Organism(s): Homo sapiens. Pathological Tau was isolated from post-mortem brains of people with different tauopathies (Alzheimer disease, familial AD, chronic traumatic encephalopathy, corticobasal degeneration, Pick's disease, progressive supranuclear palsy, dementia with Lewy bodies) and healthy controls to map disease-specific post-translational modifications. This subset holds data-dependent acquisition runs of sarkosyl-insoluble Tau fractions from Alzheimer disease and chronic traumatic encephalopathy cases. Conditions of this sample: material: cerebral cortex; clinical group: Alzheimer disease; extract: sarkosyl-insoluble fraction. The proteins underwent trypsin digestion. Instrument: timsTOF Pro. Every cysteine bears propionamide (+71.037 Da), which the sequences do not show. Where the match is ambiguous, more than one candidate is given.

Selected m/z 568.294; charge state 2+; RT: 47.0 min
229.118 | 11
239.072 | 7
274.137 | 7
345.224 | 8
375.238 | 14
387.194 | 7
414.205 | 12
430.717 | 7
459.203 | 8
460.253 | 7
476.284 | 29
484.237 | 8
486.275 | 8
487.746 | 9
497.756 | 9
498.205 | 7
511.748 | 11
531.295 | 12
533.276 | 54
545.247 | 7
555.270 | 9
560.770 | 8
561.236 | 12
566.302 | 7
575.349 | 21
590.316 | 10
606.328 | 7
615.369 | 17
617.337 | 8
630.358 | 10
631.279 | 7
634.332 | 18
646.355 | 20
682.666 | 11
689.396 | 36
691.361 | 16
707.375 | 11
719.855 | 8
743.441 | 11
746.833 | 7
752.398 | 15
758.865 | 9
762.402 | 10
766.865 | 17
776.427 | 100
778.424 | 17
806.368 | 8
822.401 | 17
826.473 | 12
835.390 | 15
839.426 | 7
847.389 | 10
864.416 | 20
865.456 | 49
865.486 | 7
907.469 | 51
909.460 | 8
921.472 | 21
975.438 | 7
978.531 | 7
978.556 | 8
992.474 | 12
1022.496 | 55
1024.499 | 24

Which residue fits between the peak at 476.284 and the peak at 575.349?
For a gap of 99.065, the match is valine (V), with residue mass 99.068.

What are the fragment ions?
* 375.238 = y3
* 476.284 = y4
* 575.349 = y5
* 689.396 = y6
* 776.427 = y7
* 907.469 = y8
* 1022.496 = y9
* 511.748 = y9^2+
* 229.118 = b2
* 561.236 = b5

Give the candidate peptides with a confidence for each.
IDMSNVTLSR
Reliability: near certain
Also possible: none

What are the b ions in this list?
b2 and b5.

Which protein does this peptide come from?
Ryanodine receptor 2 (RYR2, Q92736), residues 2826 to 2835.